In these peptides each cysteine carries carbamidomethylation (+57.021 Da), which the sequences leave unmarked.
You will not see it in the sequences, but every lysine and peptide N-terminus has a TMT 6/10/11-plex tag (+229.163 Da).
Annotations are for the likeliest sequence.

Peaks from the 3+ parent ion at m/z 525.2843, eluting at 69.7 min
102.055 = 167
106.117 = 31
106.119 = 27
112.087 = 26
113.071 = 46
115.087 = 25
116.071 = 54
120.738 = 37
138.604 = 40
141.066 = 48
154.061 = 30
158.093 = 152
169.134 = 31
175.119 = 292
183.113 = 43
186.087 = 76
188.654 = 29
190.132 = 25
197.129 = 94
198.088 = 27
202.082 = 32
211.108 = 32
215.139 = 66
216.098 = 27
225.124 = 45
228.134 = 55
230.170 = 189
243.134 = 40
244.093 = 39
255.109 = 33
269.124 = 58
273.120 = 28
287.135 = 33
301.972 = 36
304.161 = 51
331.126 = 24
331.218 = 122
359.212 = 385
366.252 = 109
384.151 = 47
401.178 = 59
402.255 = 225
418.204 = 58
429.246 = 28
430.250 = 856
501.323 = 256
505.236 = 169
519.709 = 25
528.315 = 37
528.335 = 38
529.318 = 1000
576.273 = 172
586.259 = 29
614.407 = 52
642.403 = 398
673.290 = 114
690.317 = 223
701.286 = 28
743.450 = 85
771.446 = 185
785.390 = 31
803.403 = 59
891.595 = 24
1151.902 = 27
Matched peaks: 175.119 is y1 | 304.161 is y2 | 418.204 is y3 | 505.236 is y4 | 576.273 is y5 | 690.317 is y6 | 803.403 is y7 | 359.212 is b1 | 430.250 is b2 | 529.318 is b3 | 642.403 is b4 | 771.446 is b5 | 158.093 is y1-NH3 | 287.135 is y2-NH3 | 401.178 is y3-NH3 | 673.290 is y6-NH3 | 785.390 is y7-H2O | 331.218 is a1 | 402.255 is a2 | 501.323 is a3 | 614.407 is a4 | 743.450 is a5 | 186.087 is internal-NA | 202.082 is internal-SN | 215.139 is internal-LE-CO | 216.098 is internal-NE-CO | 225.124 is internal-LE-H2O | 228.134 is internal-LN | 243.134 is internal-LE | 244.093 is internal-NE | 255.109 is internal-NAS-H2O | 273.120 is internal-NAS | 331.126 is internal-SNE | 102.055 is Imm-E | 112.087 is Imm-R-NH3 | 230.170 is cleaved tag
Candidates:
#1 EAVLELNASNER	near certain
PTMs: only the fixed ones
Elemental formula: C63[13C]4H113N18[15N]O24
Precursor mass error: +0.0 ppm
Backbone bonds with an ion: 11 of 11
Neutral mass: 1572.831 Da

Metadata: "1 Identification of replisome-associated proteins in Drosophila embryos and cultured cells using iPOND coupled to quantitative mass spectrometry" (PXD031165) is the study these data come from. Species sampled: Drosophila melanogaster. Conditions of this sample: material: whole embryos; time: 3-5 h after egg laying (post-MZT); extract: iPOND streptavidin pull-down of EdU-labelled nascent chromatin; multiplexed conditions: EdU pulse and thymidine chase replicates. Enzyme: trypsin. Fragmentation: HCD.